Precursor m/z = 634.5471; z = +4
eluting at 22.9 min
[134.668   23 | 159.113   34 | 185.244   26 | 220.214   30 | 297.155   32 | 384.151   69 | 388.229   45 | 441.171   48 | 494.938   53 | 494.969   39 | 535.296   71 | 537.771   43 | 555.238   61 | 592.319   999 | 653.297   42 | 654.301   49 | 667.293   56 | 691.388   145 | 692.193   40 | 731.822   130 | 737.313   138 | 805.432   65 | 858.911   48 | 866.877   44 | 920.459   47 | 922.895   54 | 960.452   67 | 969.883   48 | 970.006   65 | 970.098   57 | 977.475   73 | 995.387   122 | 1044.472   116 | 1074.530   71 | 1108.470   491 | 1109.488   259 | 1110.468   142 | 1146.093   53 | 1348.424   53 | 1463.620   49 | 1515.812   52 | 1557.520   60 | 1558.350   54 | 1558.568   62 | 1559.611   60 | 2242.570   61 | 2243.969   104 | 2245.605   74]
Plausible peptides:
- SVEM(+15.99)HHEELPQAGPGDNVGFNVR: 0.98
Modified residues: oxidation on M4; Precursor mass error: -0.6 ppm; Matched intensity: 58%; From protein: Elongation factor 1-alpha (SS50377_16931, V6LHU9)
Assigned peaks: 388.229 [y3 +NVR], 535.296 [y4 +F], 592.319 [y5 +G], 691.388 [y6 +V], 805.432 [y7 +N], 920.459 [y8 +D], 977.475 [y9 +G], 1074.530 [y10 +P], 537.771 [y10++], 995.387 [b8], 1108.470 [b9 +L], 667.293 [b11++ +PQ], 922.895 [b17++], 960.452 [y9-NH3], 1044.472 [b9-CH4SO], 2243.969 [b21-H2O], 159.113 [a2], 297.155 [internal PQA], 384.151 [internal PGDN]

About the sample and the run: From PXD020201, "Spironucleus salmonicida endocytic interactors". The sample is from Spironucleus salmonicida. The sample: extract: native anti-HA co-immunoprecipitation eluate. Proteolytic enzyme: trypsin. Measurements were performed with Orbitrap Fusion Lumos as the instrument.